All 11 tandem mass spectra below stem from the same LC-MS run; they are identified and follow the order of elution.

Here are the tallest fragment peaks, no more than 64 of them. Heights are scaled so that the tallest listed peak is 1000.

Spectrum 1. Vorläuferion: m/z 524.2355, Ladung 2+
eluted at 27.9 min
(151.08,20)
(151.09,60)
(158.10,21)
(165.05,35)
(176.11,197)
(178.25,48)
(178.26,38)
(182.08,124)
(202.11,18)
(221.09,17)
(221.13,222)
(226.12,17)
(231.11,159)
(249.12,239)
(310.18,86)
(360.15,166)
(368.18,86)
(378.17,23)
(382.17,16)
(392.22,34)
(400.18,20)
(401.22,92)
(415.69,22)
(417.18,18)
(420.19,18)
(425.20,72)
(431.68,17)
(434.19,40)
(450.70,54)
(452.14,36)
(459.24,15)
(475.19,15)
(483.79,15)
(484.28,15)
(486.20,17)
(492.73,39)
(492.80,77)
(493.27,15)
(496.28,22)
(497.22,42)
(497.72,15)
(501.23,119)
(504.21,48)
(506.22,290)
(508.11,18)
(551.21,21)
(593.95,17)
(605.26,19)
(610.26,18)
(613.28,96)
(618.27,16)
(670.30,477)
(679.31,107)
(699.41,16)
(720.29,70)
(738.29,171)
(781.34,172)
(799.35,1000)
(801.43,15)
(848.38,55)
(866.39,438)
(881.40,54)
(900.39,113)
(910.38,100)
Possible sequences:
* FTEGSTDKY, very high
Matched intensity: 67% | Neutral mass: 1046.456 Da | Residues the ladder does not order: S5-T6
Interpreted peaks: 182.08 (y1), 221.13 (a2), 231.11 (b2-18), 249.12 (b2), 310.18 (y2), 360.15 (b3-18), 378.17 (b3), 400.18 (y7^2+), 417.18 (b4-18), 425.20 (y3), 450.70 (y8^2+), 504.21 (b5-18), 605.26 (b6-18), 613.28 (y5), 670.30 (y6), 720.29 (b7-18), 738.29 (b7), 781.34 (y7-18), 799.35 (y7), 848.38 (b8-18), 866.39 (b8), 900.39 (y8)

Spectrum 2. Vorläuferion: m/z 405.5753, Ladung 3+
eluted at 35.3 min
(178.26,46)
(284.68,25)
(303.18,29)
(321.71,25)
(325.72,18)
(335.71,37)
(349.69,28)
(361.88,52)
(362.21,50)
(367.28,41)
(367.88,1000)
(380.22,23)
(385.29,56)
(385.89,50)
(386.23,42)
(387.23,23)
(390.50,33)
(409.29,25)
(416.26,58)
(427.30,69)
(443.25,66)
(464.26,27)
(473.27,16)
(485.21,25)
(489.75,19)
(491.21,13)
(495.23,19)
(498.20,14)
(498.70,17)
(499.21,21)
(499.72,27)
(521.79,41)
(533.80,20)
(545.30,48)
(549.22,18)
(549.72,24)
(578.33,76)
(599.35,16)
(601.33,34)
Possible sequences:
* RRFPLEQRL, high
Matched intensity: 11% | Neutral mass: 1213.704 Da | Residues the ladder does not order: R1-L5, R8-L9
Interpreted peaks: 335.71 (b5^2+), 416.26 (y3), 443.25 (b3-17), 464.26 (b7^2+), 533.80 (b8-17^2+), 545.30 (y4)

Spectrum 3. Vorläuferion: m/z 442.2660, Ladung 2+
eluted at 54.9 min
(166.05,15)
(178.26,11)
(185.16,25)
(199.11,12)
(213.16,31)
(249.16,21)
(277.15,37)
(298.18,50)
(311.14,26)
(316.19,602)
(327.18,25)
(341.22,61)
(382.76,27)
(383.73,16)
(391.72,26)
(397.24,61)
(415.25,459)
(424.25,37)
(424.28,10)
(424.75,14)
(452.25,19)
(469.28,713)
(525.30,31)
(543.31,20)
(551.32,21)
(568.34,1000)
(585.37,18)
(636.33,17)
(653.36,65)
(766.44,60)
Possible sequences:
* VLQGAVPTV, very high
Matched intensity: 92% | Neutral mass: 882.517 Da | Residues the ladder does not order: V1-L2, G4-A5, P7-T8
Interpreted peaks: 185.16 (a2), 199.11 (int(PT)), 213.16 (b2), 298.18 (y3-18), 316.19 (y3), 341.22 (b3), 397.24 (y4-18), 415.25 (y4), 452.25 (b5-17), 469.28 (b5), 525.30 (y6-18), 543.31 (y6), 551.32 (b6-17), 568.34 (b6), 653.36 (y7-18), 766.44 (b8)

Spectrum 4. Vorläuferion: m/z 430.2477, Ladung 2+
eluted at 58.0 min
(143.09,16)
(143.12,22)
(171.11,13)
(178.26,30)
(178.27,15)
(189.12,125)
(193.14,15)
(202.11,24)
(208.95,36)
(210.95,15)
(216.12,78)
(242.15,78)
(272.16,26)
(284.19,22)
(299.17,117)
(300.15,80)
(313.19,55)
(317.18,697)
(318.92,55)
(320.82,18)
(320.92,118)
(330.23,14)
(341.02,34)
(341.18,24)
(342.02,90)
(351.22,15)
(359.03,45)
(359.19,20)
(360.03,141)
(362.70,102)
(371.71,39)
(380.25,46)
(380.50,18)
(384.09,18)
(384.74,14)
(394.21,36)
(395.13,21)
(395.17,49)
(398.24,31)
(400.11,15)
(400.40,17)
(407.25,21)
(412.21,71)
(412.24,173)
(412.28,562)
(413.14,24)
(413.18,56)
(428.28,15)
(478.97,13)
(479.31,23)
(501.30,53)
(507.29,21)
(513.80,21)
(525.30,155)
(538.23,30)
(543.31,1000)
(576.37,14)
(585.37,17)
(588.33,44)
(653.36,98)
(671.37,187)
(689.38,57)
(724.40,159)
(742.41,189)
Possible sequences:
* GLTSAIQAV, very high
Matched intensity: 60% | Neutral mass: 858.481 Da | Residues the ladder does not order: G1-L2, A5-I6
Interpreted peaks: 143.12 (a2), 171.11 (b2), 189.12 (y2), 242.15 (int(IQ)), 272.16 (b3), 299.17 (y3-18), 300.15 (y3-17), 313.19 (int(AIQ)), 317.18 (y3), 341.18 (b4-18), 359.19 (b4), 412.21 (b5-18), 501.30 (y5), 525.30 (b6-18), 543.31 (b6), 588.33 (y6), 653.36 (b7-18), 671.37 (b7), 689.38 (y7), 724.40 (b8-18), 742.41 (b8)

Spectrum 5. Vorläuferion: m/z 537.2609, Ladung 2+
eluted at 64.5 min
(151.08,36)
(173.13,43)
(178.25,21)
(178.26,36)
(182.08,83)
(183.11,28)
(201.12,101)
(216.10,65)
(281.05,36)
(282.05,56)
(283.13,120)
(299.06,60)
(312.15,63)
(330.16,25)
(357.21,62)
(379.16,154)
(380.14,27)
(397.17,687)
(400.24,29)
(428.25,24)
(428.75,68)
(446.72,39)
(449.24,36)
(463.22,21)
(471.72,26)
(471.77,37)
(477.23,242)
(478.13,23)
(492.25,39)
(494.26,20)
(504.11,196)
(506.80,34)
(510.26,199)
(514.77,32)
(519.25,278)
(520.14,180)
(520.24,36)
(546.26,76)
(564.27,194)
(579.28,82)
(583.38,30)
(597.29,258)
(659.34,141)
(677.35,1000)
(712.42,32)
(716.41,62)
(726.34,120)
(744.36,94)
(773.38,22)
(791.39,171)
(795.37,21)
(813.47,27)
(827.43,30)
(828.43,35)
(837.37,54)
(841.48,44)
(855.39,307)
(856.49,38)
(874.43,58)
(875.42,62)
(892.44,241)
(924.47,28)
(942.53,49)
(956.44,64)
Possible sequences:
* VTEFSLNTY, very high
Matched intensity: 73% | Neutral mass: 1072.507 Da | Residues the ladder does not order: V1-T2
Interpreted peaks: 173.13 (a2), 182.08 (y1), 183.11 (b2-18), 201.12 (b2), 216.10 (int(NT)), 283.13 (y2), 312.15 (b3-18), 330.16 (b3), 379.16 (y3-18), 380.14 (y3-17), 397.17 (y3), 449.24 (a4), 477.23 (b4), 492.25 (y4-18), 510.26 (y4), 546.26 (b5-18), 564.27 (b5), 579.28 (y5-18), 597.29 (y5), 659.34 (b6-18), 677.35 (b6), 726.34 (y6-18), 744.36 (y6), 773.38 (b7-18), 791.39 (b7), 855.39 (y7-18), 874.43 (b8-18), 875.42 (b8-17), 892.44 (b8), 956.44 (y8-18)

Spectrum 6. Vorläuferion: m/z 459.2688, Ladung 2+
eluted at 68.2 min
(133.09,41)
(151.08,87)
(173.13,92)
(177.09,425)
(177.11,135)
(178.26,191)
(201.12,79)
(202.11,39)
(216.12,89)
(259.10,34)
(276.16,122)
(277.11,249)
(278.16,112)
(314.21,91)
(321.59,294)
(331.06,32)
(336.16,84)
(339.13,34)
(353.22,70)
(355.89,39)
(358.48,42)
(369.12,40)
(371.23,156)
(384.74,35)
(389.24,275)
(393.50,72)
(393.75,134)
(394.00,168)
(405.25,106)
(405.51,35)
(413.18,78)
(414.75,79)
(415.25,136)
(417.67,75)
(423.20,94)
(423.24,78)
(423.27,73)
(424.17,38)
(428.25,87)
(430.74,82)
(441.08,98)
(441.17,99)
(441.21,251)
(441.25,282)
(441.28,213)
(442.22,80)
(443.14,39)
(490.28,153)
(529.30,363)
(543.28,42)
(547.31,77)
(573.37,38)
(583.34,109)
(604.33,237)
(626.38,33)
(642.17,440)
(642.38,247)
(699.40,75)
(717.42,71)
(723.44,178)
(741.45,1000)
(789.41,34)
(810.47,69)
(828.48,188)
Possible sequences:
* SLLGGTLVSA, very high
Matched intensity: 47% | Neutral mass: 916.523 Da | Residues the ladder does not order: S1-L2
Interpreted peaks: 173.13 (a2), 177.09 (y2), 201.12 (b2), 276.16 (y3), 314.21 (b3), 353.22 (b4-18), 371.23 (b4), 389.24 (y4), 428.25 (b5), 490.28 (y5), 529.30 (b6), 547.31 (y6), 604.33 (y7), 642.38 (b7), 699.40 (y8-18), 717.42 (y8), 723.44 (b8-18), 741.45 (b8), 810.47 (b9-18), 828.48 (b9)

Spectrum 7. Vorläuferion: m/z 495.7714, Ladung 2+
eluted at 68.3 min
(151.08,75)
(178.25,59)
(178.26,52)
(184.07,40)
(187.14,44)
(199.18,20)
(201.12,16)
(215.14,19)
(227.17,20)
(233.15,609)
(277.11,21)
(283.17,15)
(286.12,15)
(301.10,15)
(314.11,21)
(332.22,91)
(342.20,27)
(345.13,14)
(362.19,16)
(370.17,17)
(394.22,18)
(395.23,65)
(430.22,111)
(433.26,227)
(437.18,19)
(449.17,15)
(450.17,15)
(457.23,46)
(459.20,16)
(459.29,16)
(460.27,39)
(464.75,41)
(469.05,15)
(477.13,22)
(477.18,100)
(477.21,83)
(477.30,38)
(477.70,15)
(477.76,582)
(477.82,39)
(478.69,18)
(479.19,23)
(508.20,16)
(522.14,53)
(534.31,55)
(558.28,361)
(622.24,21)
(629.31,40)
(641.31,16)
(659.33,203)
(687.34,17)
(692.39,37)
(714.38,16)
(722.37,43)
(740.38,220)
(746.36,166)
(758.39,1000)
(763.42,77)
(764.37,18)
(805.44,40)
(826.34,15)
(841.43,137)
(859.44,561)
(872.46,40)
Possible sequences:
* LLDDTTVTL, very high
Matched intensity: 64% | Neutral mass: 989.528 Da | Residues the ladder does not order: none
Interpreted peaks: 199.18 (a2), 201.12 (int(TV)), 215.14 (y2-18), 227.17 (b2), 233.15 (y2), 332.22 (y3), 342.20 (b3), 433.26 (y4), 457.23 (b4), 534.31 (y5), 558.28 (b5), 641.31 (b6-18), 659.33 (b6), 740.38 (b7-18), 746.36 (y7-18), 758.39 (b7), 764.37 (y7), 841.43 (b8-18), 859.44 (b8)
Probably co-isolated: FSDTGNFGF (2+, m/z 496.21): 370.17 (y3), 508.20 (b5), 622.24 (b6), 826.34 (b8)

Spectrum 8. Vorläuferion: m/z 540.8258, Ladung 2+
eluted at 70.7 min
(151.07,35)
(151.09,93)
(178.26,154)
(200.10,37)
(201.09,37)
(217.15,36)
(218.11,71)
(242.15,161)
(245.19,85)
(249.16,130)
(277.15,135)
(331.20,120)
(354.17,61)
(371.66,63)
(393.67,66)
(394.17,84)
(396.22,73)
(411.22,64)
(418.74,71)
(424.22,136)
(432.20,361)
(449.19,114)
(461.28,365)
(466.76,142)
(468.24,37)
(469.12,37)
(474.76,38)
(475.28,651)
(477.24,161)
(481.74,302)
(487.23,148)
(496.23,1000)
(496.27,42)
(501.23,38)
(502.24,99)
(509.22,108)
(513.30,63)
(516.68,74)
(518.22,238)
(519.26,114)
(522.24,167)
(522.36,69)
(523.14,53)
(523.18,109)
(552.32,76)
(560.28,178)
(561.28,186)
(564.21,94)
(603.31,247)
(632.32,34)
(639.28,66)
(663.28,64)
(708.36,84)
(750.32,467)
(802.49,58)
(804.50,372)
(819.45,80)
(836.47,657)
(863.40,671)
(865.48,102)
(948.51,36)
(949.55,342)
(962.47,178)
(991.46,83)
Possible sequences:
* YLFKGNILL, very high
Matched intensity: 27% | Neutral mass: 1079.637 Da | Residues the ladder does not order: Y1-L2, F3-K4, G5-I7
Interpreted peaks: 245.19 (y2), 249.16 (a2), 277.15 (b2), 396.22 (a3), 418.74 (b7^2+), 466.76 (b8-17^2+), 475.28 (b8^2+), 552.32 (b4), 804.50 (y7), 836.47 (b7), 949.55 (b8)

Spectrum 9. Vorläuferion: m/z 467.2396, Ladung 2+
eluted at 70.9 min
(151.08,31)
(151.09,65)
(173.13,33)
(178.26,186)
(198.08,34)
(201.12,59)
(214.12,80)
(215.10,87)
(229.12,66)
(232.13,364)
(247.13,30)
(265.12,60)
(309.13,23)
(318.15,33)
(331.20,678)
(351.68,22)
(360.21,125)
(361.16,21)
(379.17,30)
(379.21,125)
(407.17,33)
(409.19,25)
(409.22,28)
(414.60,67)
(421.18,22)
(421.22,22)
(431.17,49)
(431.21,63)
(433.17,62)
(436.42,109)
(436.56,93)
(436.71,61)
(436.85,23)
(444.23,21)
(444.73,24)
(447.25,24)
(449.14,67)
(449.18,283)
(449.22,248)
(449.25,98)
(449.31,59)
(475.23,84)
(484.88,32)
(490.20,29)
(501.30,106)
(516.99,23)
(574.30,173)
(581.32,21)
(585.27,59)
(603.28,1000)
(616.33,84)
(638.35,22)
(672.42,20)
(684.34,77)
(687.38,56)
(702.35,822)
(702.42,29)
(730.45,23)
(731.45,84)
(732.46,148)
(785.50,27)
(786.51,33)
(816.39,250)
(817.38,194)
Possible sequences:
* GM[Oxidation]LDGLVNV, very high
Matched intensity: 55% | Neutral mass: 932.465 Da | Residues the ladder does not order: G1-L3
Interpreted peaks: 201.12 (int(LD-28)), 214.12 (y2-18), 215.10 (y2-17), 229.12 (int(LD)), 232.13 (y2), 318.15 (b3), 331.20 (y3), 433.17 (b4), 490.20 (b5), 501.30 (y5), 585.27 (b6-18), 603.28 (b6), 616.33 (y6), 638.35 (b7-64), 684.34 (b7-18), 702.35 (b7), 816.39 (b8)

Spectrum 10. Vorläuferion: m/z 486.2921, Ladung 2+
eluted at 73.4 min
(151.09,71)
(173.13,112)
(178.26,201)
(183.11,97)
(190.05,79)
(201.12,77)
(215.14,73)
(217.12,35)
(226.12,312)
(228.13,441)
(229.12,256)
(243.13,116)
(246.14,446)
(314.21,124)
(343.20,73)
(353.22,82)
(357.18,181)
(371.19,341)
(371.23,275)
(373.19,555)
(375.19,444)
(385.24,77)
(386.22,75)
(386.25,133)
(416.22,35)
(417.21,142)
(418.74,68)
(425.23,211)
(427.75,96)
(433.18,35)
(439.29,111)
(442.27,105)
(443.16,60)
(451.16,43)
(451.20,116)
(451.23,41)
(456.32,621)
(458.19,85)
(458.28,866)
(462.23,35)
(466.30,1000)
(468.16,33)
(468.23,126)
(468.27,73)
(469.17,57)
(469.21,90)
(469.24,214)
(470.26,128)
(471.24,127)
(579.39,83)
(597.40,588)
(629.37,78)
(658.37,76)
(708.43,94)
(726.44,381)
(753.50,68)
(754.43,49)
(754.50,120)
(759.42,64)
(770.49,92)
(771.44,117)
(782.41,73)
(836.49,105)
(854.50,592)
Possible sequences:
* VLTGILEQV, very high
Matched intensity: 52% | Neutral mass: 970.570 Da | Residues the ladder does not order: V1-L2
Interpreted peaks: 215.14 (int(LT)), 228.13 (y2-18), 229.12 (y2-17), 243.13 (int(LE)), 246.14 (y2), 314.21 (b3), 353.22 (b4-18), 357.18 (y3-18), 371.19 (int(LEQ)), 371.23 (b4), 375.19 (y3), 385.24 (int(LTGI)), 466.30 (b5-18), 470.26 (y4-18), 471.24 (y4-17), 579.39 (b6-18), 597.40 (b6), 658.37 (y6), 708.43 (b7-18), 726.44 (b7), 759.42 (y7), 836.49 (b8-18), 854.50 (b8)

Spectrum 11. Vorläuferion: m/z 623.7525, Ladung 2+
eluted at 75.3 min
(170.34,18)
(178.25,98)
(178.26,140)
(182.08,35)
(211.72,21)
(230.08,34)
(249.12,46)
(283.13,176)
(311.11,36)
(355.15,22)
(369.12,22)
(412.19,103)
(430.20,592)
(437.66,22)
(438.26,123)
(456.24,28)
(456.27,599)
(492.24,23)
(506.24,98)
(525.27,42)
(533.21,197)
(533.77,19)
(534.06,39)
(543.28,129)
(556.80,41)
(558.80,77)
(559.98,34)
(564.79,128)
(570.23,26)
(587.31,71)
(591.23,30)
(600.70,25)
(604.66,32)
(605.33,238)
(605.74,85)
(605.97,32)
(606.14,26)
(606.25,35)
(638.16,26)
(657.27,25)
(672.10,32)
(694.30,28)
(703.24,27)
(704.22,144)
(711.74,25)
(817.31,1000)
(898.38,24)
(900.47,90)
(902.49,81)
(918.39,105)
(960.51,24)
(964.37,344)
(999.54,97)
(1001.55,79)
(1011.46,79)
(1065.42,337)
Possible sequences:
* YM[Oxidation]DDYIFTY, very high
Matched intensity: 51% | Neutral mass: 1245.490 Da | Residues the ladder does not order: Y1-M2, D3-Y5
Interpreted peaks: 182.08 (y1), 249.12 (int(FT)), 283.13 (y2), 311.11 (b2), 412.19 (y3-18), 430.20 (y3), 525.27 (y4-18), 543.28 (y4), 704.22 (b5), 817.31 (b6), 918.39 (y7-18), 964.37 (b7), 1065.42 (b8)

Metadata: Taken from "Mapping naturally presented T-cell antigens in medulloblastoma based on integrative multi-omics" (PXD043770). Sample source (organism): Homo sapiens. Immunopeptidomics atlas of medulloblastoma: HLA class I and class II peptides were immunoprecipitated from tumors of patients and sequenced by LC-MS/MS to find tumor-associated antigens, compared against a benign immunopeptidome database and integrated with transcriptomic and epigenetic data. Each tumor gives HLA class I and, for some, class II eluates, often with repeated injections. The sample: material: brain tumor tissue; clinical group: medulloblastoma; extract: HLA class I immunoprecipitation (W6/32). Take into account that no protease digestion was applied to these peptides. Acquisition details: instrument Orbitrap Fusion Lumos, fragmentation CID.